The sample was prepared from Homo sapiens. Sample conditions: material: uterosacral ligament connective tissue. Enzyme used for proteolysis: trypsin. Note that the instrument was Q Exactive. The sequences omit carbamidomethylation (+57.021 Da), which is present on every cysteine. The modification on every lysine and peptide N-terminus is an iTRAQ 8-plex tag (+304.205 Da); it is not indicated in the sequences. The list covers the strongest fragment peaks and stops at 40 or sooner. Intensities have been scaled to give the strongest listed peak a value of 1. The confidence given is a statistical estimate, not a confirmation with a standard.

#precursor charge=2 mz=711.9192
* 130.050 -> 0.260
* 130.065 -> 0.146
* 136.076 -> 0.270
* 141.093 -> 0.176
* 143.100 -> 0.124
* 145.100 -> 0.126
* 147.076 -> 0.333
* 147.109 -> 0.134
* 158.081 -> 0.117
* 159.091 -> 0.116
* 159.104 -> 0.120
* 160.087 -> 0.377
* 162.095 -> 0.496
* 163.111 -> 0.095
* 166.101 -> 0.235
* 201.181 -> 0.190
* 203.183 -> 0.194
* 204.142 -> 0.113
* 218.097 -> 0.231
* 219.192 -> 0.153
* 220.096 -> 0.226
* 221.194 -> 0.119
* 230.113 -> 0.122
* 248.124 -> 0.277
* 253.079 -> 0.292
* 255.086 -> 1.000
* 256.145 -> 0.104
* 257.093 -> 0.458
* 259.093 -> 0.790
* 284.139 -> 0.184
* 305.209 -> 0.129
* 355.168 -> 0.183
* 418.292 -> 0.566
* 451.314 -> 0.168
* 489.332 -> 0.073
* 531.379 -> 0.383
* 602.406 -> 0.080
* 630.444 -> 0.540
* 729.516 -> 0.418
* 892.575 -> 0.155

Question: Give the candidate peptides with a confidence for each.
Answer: LLVVYPWTQ
Estimated confidence: 99%

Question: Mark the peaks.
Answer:
- 418.292: b1
- 630.444: b3
- 729.516: b4
- 531.379: b2
- 147.076: y1
- 248.124: y2
- 136.076: Y immonium
- 130.050: y1-NH3
- 892.575: b5
- 305.209: tag ion
- 230.113: y2-H2O
- 159.091: W immonium

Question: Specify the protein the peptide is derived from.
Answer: Hemoglobin subunit delta (HBD, P02042), residues 32 to 40 (not unique: other genes encoding it, 6).

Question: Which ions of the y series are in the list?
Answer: y1 and y2.